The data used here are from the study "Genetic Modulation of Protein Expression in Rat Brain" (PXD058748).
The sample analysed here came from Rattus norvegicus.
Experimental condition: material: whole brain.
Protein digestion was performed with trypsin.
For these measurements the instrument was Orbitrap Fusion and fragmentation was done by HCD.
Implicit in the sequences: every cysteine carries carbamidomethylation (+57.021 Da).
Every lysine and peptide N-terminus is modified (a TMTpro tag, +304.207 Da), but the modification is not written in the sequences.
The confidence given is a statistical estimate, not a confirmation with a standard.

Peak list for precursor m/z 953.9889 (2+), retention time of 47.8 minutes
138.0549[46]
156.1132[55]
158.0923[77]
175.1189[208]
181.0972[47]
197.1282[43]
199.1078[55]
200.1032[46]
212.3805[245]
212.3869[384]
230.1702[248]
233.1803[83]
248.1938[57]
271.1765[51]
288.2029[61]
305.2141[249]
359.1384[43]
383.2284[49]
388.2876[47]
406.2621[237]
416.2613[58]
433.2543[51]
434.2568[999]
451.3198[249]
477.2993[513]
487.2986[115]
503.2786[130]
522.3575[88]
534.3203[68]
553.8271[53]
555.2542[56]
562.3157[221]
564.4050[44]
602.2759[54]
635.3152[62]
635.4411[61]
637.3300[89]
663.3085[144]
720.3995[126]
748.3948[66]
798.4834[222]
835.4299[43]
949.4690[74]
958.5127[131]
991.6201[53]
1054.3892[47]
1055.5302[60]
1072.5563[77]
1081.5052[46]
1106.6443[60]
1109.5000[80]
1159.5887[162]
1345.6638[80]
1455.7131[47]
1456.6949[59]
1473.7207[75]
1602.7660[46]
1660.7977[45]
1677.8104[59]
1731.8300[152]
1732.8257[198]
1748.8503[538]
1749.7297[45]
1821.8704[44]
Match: EQWSNCPTIAQIR - 0.99
PTMs: only the fixed ones
Calculated monoisotopic mass: 1905.9692 Da
Bonds covered: 10 of 12
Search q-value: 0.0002
Order not shown by the fragments: P7-I9
Peak identities: 175.1189 (y1+) | 288.2029 (y2+) | 416.2613 (y3+) | 487.2986 (y4+) | 798.4834 (y7+) | 958.5127 (y8+) | 1072.5563 (y9+) | 1159.5887 (y10+) | 1345.6638 (y11+) | 1473.7207 (y12+) | 434.2568 (b1+) | 562.3157 (b2+) | 748.3948 (b3+) | 835.4299 (b4+) | 949.4690 (b5+) | 1109.5000 (b6+) | 158.0923 (y1-NH3+) | 271.1765 (y2-NH3+) | 1055.5302 (y9-NH3+) | 1455.7131 (y12-H2O+) | 1456.6949 (y12-NH3+) | 1602.7660 (b11-NH3+) | 406.2621 (a1+) | 534.3203 (a2+) | 720.3995 (a3+) | 1081.5052 (a6+) | 181.0972 (internal PT-H2O) | 199.1078 (internal PT) | 200.1032 (internal AQ) | 359.1384 (internal CPT) | 383.2284 (internal PTIA) | 305.2141 (whole tag)